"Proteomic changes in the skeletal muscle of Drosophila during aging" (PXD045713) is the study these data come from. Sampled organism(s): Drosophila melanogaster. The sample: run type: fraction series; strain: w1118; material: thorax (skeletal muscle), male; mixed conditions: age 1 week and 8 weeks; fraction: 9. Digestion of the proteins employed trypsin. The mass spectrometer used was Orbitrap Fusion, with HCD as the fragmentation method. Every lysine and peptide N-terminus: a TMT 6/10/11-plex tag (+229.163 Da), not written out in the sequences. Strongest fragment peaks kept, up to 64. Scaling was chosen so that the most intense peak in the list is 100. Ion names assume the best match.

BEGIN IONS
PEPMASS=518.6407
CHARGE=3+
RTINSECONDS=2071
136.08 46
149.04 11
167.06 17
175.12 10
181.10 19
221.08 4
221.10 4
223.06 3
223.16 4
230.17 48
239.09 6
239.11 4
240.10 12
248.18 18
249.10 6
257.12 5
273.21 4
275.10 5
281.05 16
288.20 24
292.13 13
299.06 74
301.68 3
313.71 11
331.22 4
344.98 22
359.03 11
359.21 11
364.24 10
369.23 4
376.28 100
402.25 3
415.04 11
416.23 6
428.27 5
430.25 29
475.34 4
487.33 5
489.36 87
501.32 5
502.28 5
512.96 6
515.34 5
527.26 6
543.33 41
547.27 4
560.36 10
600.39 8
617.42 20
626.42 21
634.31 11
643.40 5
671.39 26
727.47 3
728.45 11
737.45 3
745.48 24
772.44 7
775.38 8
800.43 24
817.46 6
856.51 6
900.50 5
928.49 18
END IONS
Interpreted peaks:
mz,ion
376.28,y1 +K
489.36,y2 +L
626.42,y3 +H
313.71,y3++
359.21,b1 +E
430.25,b2 +A
543.33,b3 +L
671.39,b4 +Q
800.43,b5 +E
928.49,b6 +Q
737.45,y4-NH3
369.23,y4-NH3++
331.22,a1
402.25,a2
515.34,a3
643.40,a4
772.44,a5
900.50,a6
512.96,precursor-NH3+++
230.17,intact tag
Candidate: EALQEQHLK
Est. probability: 99%
Monoisotopic mass: 1552.8979 Da
Cleavages seen: 8 of 8
Protein: Midasin (Dmel\CG13185, A8DYB0)
Position in protein: 4488-4496
Precursor neutral mass: 1552.900 Da